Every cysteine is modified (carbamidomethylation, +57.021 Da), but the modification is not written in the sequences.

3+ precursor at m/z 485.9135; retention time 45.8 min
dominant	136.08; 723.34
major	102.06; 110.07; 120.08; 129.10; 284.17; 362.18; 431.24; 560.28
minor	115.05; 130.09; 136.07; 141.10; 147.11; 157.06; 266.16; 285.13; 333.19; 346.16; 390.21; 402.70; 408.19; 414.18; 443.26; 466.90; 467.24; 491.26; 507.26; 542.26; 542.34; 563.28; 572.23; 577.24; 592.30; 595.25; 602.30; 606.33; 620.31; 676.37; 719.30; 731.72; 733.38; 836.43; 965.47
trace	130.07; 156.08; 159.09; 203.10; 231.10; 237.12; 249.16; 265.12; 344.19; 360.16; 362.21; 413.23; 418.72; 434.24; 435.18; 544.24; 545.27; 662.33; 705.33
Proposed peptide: K[GG]FTEIYEFHK
Confidence in the match: 99%
Modified residues: a diglycine remnant of ubiquitin on K1 | Formula: C69H98N16O19 | Precursor mass error: -0.5 ppm | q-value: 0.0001 | Protein: Neutrophil cytosol factor 1 (Ncf1, Q09014) | Neutral mass: 1454.719 Da | Order not shown by the fragments: K1-F2
Annotated peaks:
147.11  y1+
284.17  y2+
431.24  y3+
560.28  y4+
723.34  y5+
362.18  y5++
836.43  y6+
418.72  y6++
965.47  y7+
390.21  b2+
491.26  b3+
620.31  b4+
733.38  b5+
129.10  y1-H2O+
130.09  y1-NH3+
266.16  y2-H2O+
705.33  y5-H2O+
237.12  b3-H2O++
602.30  b4-H2O+
362.21  a2+
592.30  a4+
203.10  int(TE-CO)
231.10  int(TE)
285.13  int(FH)
414.18  int(EFH)
577.24  int(YEFH)
102.06  imm. E
110.07  imm. H
120.08  imm. F
136.08  imm. Y

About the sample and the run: The specimen is from Mus musculus. Recorded for this sample: material: macrophages; treatment: vehicle (PBS); extract: K-ε-GG ubiquitin remnant peptide enrichment. The proteins were cleaved with trypsin. Spectra from Q Exactive, fragmentation method HCD.